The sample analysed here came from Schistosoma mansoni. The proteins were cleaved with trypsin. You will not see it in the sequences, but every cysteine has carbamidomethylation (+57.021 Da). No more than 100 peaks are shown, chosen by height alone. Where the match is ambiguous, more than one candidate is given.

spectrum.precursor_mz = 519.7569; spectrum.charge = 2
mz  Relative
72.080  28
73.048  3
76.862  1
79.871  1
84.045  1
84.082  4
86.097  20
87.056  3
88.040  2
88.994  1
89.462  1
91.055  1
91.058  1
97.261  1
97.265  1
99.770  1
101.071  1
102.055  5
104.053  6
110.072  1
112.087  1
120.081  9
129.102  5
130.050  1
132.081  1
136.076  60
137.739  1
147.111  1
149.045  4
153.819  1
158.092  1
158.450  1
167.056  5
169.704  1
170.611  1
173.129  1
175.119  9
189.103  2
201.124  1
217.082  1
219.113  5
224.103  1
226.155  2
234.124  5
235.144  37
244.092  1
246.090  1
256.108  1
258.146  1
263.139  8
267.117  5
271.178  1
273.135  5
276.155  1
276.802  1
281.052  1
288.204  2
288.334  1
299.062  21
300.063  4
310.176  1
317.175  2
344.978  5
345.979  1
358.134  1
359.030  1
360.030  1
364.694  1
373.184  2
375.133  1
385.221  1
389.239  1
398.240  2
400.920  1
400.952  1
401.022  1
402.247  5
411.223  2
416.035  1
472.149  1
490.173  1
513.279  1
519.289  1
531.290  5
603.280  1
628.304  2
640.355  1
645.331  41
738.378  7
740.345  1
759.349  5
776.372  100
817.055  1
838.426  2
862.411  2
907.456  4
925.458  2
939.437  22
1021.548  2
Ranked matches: {"VYMNENIR": "99%"}
Mods: none
Calculated mass: 1037.4964 Da
Error: +2.7 ppm
Explained intensity: 71%
Backbone bonds with an ion: 7 of 7
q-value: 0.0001
From protein: C2 domain-containing protein (A0A5K4F3F5)
Protein's organism: Schistosoma mansoni
Stretches of unproven order: none
Explained peaks:
- imm V, 72.080
- imm E-H2O, 84.045
- imm L/I, 86.097
- imm N, 87.056
- imm E, 102.055
- imm M, 104.053
- imm R-NH3, 112.087
- imm Y, 136.076
- y1-NH3, 158.092
- y1, 175.119
- a2, 235.144
- int NE, 244.092
- int MN, 246.090
- b2, 263.139
- y2-NH3, 271.178
- y2, 288.204
- int NEN, 358.134
- int MNE, 375.133
- y3-NH3, 385.221
- y3, 402.247
- y4-H2O, 513.279
- y4, 531.290
- y5-NH3, 628.304
- y5, 645.331
- y6-NH3, 759.349
- y6, 776.372
- y7, 939.437